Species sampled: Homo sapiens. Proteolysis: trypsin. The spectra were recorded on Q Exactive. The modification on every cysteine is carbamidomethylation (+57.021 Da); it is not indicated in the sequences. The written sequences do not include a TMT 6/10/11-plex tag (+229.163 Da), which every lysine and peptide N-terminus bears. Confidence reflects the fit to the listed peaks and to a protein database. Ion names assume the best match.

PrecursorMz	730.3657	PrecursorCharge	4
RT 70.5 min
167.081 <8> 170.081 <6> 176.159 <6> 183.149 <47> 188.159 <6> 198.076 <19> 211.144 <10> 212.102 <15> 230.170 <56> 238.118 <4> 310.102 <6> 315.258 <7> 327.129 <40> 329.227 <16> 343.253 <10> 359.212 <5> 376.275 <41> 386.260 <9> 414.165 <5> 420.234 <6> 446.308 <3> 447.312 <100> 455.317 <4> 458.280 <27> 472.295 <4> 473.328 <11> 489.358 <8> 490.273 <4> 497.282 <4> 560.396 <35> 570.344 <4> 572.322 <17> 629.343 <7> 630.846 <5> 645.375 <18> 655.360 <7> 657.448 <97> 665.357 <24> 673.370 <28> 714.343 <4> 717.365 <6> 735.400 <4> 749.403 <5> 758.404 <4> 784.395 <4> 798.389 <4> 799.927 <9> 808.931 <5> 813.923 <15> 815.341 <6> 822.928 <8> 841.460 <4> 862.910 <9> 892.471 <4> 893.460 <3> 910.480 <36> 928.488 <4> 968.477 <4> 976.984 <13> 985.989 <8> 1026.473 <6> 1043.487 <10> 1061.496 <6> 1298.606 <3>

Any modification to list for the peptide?
Yep: phosphorylation on S7 and phosphorylation on S11.

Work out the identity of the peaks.
447.312: y2
657.448: y4
230.170: whole tag
183.149: int(IP-CO)
376.275: y1
327.129: int(PND)
910.480: b7-H3PO4
560.396: y3
673.370: b4
458.280: b2
645.375: a4
572.322: b3
329.227: y4 2+
212.102: int(PN)
211.144: int(IP)
343.253: b1
862.910: b14-H3PO4 2+
315.258: a1
655.360: b4-H2O
630.846: b10-H3PO4 2+
714.343: b11-H3PO4 2+
798.389: b13-H3PO4 2+
841.460: b6

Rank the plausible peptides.
LDNTPAS(+79.97)PPRS(+79.97)PAEPNDIPIAK (0.99)